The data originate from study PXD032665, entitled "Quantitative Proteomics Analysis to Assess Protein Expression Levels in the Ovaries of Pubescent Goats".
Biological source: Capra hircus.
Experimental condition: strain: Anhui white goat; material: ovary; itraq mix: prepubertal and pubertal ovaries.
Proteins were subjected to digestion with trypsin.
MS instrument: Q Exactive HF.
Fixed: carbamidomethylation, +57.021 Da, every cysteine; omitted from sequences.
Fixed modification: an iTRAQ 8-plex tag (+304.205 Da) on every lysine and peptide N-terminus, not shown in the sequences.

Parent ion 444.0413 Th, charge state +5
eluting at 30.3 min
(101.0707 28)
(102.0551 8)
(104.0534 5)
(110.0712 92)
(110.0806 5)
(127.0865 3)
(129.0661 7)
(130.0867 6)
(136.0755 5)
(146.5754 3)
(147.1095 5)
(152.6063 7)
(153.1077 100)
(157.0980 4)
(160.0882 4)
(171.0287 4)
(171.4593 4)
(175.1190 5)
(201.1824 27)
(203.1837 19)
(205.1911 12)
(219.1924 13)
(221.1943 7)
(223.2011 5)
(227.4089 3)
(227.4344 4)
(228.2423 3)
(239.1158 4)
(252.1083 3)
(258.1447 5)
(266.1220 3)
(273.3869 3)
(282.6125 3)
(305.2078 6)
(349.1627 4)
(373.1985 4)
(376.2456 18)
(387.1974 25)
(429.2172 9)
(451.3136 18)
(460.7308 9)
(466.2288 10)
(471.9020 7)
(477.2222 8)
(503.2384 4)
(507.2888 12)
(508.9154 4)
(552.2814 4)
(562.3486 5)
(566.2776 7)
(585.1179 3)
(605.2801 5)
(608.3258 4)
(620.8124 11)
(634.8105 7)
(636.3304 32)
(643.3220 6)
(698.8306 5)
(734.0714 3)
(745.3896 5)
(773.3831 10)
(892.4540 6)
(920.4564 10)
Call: AMEHFPNHQQLQK, probability 99%
Chemical formula: C84[13C]14H154N28[15N]2O26S; Theoretical neutral mass: 2215.1782 Da; Share of listed intensity explained: 50%; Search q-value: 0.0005; Residues the ladder does not order: P6-N7, L11-Q12
Peak assignments:
m/z 101.0707: imm(Q)
m/z 102.0551: imm(E)
m/z 104.0534: imm(M)
m/z 110.0712: imm(H)
m/z 252.1083: NH internal
m/z 266.1220: HQ internal
m/z 349.1627: PNH internal
m/z 376.2456: b1
m/z 387.1974: b4^2
m/z 451.3136: y1
m/z 460.7308: b5^2
m/z 466.2288: b9^3
m/z 507.2888: b2
m/z 508.9154: b10^3
m/z 562.3486: y2-NH3
m/z 566.2776: b7^2
m/z 605.2801: PNHQQ internal
m/z 608.3258: a3
m/z 634.8105: b8^2
m/z 636.3304: b3
m/z 698.8306: b9^2
m/z 745.3896: a4
m/z 773.3831: b4
m/z 892.4540: a5
m/z 920.4564: b5